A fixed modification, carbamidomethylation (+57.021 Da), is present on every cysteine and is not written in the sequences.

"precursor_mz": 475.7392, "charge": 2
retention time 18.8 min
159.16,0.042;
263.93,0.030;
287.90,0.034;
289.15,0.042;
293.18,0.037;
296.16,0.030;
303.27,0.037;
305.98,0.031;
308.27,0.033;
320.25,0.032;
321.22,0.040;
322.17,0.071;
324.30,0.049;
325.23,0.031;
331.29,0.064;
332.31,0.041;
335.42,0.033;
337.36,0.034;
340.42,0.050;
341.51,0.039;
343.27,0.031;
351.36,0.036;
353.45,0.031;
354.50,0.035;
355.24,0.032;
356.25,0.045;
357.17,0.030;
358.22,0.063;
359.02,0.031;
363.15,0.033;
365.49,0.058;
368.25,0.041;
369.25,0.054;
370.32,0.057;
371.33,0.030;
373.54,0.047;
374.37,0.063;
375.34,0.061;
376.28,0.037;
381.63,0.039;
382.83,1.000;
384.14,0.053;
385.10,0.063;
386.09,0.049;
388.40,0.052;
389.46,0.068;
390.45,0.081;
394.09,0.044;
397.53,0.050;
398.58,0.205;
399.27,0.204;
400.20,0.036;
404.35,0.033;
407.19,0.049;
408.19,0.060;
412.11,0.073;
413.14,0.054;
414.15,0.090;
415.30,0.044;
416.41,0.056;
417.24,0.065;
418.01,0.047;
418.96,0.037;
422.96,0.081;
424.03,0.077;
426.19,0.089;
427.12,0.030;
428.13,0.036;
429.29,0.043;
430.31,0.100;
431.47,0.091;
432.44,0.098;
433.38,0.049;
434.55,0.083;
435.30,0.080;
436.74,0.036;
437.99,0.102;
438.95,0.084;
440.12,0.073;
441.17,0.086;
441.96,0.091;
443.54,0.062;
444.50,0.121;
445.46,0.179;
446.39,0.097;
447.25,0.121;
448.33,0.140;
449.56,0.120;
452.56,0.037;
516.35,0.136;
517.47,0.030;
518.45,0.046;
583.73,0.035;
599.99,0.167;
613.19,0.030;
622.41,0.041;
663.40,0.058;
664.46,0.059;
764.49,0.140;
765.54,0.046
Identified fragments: y_3 +VGR at 331.29, y_4 +N at 445.46, y_5 +A at 516.35, y_6 +M[+15.9949] at 663.40, y_7 +T at 764.49, y_7(2+) at 382.83, y_8(2+) +V at 432.44, b_4-18 at 417.24, a_2 at 159.16, y_5 M+1 at 517.47, y_7 M+1 at 765.54
Match: SVTM[+15.9949]ANVGR - secure, 99%
Modified residues: oxidation on M4
Theoretical neutral mass: 949.4651 Da
Precursor error: -1.3 ppm

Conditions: The origin of the sample is Trypanosoma cruzi Dm28c. Proteins were proteolysed with trypsin. MS instrument: LTQ Orbitrap XL ETD. Fragments were measured at unit resolution, so match them within 0.5 m/z.